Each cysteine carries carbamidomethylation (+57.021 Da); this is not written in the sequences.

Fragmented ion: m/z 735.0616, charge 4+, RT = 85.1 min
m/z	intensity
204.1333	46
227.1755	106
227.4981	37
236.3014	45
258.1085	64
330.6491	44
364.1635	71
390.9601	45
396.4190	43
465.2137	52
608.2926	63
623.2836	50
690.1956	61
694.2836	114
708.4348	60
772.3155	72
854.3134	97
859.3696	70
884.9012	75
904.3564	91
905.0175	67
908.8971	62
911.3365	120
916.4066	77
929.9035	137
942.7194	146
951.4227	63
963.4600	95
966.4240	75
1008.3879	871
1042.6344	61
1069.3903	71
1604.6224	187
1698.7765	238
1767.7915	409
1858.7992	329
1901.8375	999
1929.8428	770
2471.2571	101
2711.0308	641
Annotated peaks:
204.1333 → y2 +GK
364.1635 → y3 +C
465.2137 → y4 +T
694.2836 → y6 +DN
854.3134 → y7 +C
911.3365 → y8 +G
1008.3879 → y9 +P
2711.0308 → y22
904.3564 → y22+++
227.1755 → b2 +II
1698.7765 → b13
1858.7992 → b14 +C
929.9035 → b14++
1929.8428 → b15 +A
1901.8375 → a15
Call: IIESFRDWGRDCYCAPGCDNTCGK
Confidence: 90%
Next best: none
Formula: C121H181N37O41S4 | Theoretical neutral mass: 2936.2099 Da | Bonds covered: 10 of 23 | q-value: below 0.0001 | Observed mass: 2936.217 Da

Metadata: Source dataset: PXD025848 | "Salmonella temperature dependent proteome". Species: Salmonella enterica subsp. enterica serovar Typhimurium str. 14028S. Sample conditions: strain: 14028s (NCTC 12023); genotype: wild type; material: whole cell lysate; treatment: growth temperature 20 °C; medium: LB medium. Digestion protease: trypsin. MS/MS acquired on Q Exactive.